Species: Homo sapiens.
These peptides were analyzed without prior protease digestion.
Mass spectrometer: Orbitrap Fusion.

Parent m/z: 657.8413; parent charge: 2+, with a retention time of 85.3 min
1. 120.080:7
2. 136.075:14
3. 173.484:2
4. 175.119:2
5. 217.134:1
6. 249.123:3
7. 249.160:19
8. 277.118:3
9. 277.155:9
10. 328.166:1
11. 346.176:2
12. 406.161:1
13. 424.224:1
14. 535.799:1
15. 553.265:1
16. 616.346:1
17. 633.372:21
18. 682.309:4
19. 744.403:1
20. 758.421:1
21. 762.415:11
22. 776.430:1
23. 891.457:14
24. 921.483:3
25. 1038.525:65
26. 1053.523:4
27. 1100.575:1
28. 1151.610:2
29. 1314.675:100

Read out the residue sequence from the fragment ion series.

The neutral mass is 1313.668 Da for the 2+ precursor at m/z 657.8413.

Take water plus a proton (19.018) as the start and read the y series from the C-terminus:
y1 175.119: +156.101 = R
y ion 633.372: +458.253 = a gap, not read here
y ion 762.415: +129.043 = E
y ion 891.457: +129.042 = E
y ion 1038.525: +147.068 = F
y ion 1151.610: +113.085 = L/I
Last y -> MH+ (whole peptide): 163.07 = Y

The b ladder begins at 1.007 (a proton) and is read from the N-terminus:
b2 277.155: +276.148 = maybe L/I + Y; order not shown
b3 424.224: +147.069 = F
b4 553.265: +129.041 = E
b5 682.309: +129.044 = E

Putting the steps together: YLFEE[gap 458.253]R. This is not a full sequence. L = Leu or Ile.

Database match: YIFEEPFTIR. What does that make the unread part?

PFTI accounts for the 458.253 gap (calc. 458.253).
Total: 1313.666 Da calculated, 1313.668 Da from the precursor.

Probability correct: 99%
Explained peaks:
y1+ 175.12
y5+ 633.37
y6+ 762.42
y7+ 891.46
y8+ 1038.53
y9+ 1151.61
b2+ 277.16
b3+ 424.22
b4+ 553.27
b5+ 682.31
y5-NH3+ 616.35
y6-H2O+ 744.40
a2+ 249.16
prec+ 1314.68
int. FT 249.12
int. FE 277.12
int. PFT-H2O 328.17
int. PFT 346.18
int. FEE 406.16
imm F 120.08
imm Y 136.08